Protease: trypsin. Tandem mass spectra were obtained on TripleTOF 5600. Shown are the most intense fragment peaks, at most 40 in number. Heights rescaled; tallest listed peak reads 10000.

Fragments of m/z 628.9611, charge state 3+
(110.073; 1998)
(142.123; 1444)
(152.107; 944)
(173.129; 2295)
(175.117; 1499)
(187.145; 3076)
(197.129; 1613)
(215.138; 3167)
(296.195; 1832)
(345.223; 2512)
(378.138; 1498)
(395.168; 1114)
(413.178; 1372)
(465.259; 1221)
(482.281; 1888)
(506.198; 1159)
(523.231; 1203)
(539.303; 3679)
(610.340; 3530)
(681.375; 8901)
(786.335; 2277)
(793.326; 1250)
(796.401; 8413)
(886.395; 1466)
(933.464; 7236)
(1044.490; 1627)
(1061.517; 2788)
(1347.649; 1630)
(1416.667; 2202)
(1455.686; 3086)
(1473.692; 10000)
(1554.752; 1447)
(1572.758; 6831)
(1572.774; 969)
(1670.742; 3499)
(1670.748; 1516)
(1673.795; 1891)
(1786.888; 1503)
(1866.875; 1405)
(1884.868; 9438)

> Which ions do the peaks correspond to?
110.073 -> imm H; 175.117 -> y1; 187.145 -> a2; 197.129 -> b2-H2O; 215.138 -> b2; 296.195 -> b3-H2O; 345.223 -> y3; 395.168 -> internal HDAA; 465.259 -> y4-NH3; 482.281 -> y4; 539.303 -> y5; 610.340 -> y6; 681.375 -> y7; 786.335 -> y15 2+; 796.401 -> y8; 886.395 -> y17 2+; 933.464 -> y9; 1044.490 -> y10-NH3; 1061.517 -> y10; 1347.649 -> y13; 1416.667 -> y14-H3PO4; 1473.692 -> y15-H3PO4; 1572.758 -> y16-H3PO4; 1670.742 -> y16; 1673.795 -> y17-H3PO4; 1884.868 -> parent

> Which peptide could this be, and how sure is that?
* LTVGS(ph)GTQQHDAAGHGIR (highly likely, 90%)
* LTVGSGT(ph)QQHDAAGHGIR (less likely, 5%)

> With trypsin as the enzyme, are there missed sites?
Count: 0.

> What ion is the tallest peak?
For m/z 1473.692, the assignment is y15-H3PO4: the last 15 residues (GSGTQQHDAAGHGIR), charge 1+ after loss of phosphoric acid.